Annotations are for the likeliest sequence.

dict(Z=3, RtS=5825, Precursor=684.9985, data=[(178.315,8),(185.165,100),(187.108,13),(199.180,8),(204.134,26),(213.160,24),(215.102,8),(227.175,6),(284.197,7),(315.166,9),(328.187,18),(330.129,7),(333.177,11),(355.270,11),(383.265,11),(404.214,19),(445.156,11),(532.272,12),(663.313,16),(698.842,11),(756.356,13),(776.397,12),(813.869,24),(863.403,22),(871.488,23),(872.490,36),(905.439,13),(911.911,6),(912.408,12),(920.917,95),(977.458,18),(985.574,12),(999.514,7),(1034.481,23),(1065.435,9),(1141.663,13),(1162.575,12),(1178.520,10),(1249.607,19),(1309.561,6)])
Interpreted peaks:
- 185.165: a2
- 187.108: y2-NH3
- 204.134: y2
- 213.160: b2
- 215.102: int. DV
- 315.166: y3-H2O
- 328.187: b3
- 330.129: int. DVD
- 333.177: y3
- 404.214: y4
- 445.156: int. DVDD
- 532.272: y5
- 663.313: y6
- 698.842: y12++
- 756.356: y13++
- 776.397: y7
- 813.869: y14++
- 863.403: y15++
- 905.439: y8
- 911.911: y16-H2O++
- 912.408: y16-NH3++
- 920.917: y16++
- 977.458: y17++
- 1034.481: y9
- 1162.575: y10
- 1249.607: y11
Proposed sequence: VIDVDDFSKEELMQAEGK [firm]
Elemental formula: C88H141N21O33S | Monoisotopic mass: 2051.9721 Da | Share of listed intensity explained: 77% | Bonds covered: 16 of 17 | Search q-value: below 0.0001 | Observed mass: 2051.974 Da | Order not shown by the fragments: G17-K18

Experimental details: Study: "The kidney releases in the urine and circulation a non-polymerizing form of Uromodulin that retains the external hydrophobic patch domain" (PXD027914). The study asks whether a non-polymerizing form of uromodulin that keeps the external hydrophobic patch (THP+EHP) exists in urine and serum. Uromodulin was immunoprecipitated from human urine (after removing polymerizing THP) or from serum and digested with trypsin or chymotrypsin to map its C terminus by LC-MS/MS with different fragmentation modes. Sample conditions: organism: Homo sapiens; method: Orbitrap Fusion Lumos, trypsin digest, EThcD. Peptides were generated by digestion with trypsin. Fragmentation used: HCD.